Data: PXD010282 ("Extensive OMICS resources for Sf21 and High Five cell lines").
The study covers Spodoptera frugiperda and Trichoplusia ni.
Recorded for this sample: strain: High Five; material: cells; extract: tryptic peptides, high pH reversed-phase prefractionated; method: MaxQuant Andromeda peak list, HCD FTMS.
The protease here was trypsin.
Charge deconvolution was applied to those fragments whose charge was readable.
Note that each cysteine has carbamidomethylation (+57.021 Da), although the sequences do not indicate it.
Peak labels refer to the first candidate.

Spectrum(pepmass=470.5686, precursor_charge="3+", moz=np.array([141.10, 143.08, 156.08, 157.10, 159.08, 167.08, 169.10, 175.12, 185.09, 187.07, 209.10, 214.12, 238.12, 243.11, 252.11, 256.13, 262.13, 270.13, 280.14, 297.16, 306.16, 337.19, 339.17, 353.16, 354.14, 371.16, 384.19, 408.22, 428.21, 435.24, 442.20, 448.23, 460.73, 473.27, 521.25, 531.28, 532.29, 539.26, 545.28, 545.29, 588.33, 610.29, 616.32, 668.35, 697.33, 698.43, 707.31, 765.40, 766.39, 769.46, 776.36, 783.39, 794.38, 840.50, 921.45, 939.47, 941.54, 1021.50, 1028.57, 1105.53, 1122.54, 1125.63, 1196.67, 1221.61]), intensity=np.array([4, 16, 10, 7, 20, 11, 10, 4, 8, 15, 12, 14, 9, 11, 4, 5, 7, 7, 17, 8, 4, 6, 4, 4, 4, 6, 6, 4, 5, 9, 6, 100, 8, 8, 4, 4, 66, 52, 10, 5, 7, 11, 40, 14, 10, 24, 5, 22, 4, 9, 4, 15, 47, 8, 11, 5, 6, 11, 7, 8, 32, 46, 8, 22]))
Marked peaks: 156.08 y1 +H, 243.11 y2 +S, 442.20 y4 +AQ, 539.26 y5 +P, 270.13 y5²⁺, 610.29 y6 +A, 697.33 y7 +S, 794.38 y8 +P, 209.10 b2 +HA, 280.14 b3 +A, 448.23 b5 +PA, 545.28 b6 +P, 616.32 b7 +A, 353.16 y3-H2O, 354.14 y3-NH3, 521.25 y5-H2O, 776.36 y8-H2O, 262.13 b3-H2O, 141.10 int. AP-CO, 143.08 int. AA, 157.10 int. PS-CO, 159.08 int. SA, 167.08 int. PS-H2O, 169.10 int. AP, 185.09 int. PS, 238.12 int. APS-H2O, 256.13 int. APS, 297.16 int. PAQ, 337.19 int. APAP, 384.19 int. PAQS
Candidates, best first:
1. HAAPAPAPSAPAQSH | 99%
Molecular formula: C61H92N20O19
Calculated monoisotopic mass: 1408.6848 Da
Backbone bonds with an ion: 11 of 14
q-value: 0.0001
Protein match: Protein hook (LOC113496462, A0A7E5VTM7)
Location: 680-694
Species: Trichoplusia ni
Measured neutral mass: 1408.684 Da
Stretches of unproven order: H1-A2, P4-A5, A12-Q13